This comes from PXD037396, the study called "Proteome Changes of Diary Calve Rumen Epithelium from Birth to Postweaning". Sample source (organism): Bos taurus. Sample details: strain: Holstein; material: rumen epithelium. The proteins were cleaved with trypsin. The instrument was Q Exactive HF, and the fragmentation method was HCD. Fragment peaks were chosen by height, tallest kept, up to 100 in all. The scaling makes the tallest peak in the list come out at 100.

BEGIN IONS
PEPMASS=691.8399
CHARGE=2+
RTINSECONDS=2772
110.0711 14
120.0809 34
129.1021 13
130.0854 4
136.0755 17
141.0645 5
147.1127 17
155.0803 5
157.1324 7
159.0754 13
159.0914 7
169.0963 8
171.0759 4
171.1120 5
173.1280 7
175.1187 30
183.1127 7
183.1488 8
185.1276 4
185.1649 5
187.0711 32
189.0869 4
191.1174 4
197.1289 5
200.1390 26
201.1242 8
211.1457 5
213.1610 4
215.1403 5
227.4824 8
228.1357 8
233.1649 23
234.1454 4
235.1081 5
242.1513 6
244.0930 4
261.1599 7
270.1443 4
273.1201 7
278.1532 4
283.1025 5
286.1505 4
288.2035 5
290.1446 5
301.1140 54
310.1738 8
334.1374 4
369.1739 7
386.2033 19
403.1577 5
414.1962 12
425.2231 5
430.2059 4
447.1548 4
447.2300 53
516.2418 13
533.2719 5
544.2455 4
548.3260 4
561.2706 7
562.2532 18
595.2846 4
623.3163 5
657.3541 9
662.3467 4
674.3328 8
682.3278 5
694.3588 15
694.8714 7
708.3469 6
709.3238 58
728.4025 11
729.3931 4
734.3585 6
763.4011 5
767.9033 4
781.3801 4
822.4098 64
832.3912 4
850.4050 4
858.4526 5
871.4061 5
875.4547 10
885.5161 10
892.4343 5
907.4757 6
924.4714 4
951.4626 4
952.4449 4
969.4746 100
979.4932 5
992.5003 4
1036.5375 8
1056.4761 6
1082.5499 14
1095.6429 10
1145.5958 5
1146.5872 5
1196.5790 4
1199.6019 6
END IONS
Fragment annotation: {"imm. F": 120.0809, "a2+": 159.0754, "y1+": 175.1187, "b2+": 187.0711, "int. NI-CO": 200.1390, "int. NI": 228.1357, "int. IF-CO": 233.1649, "int. EN": 244.0930, "int. IF": 261.1599, "a3+": 273.1201, "b3-H2O+": 283.1025, "y2-NH3+": 286.1505, "b3+": 301.1140, "a4+": 386.2033, "b4+": 414.1962, "y4-NH3+": 430.2059, "y4+": 447.2300, "y9-NH3++": 533.2719, "b5+": 561.2706, "y5+": 562.2532, "y6+": 709.3238, "y7+": 822.4098, "y8-H2O+": 951.4626, "y8-NH3+": 952.4449, "y8+": 969.4746, "y9+": 1082.5499}
Best hit: GENIFIFDGSQR
Estimated probability: 99%
Formula: C61H91N17O20
Monoisotopic mass: 1381.6626 Da
Share of listed intensity explained: 57%
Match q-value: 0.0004
Source protein: Leukocyte surface antigen CD47 (CD47, Q9N0K1)
Neutral mass: 1381.665 Da
Stretches of unproven order: G1-E2, G9-Q11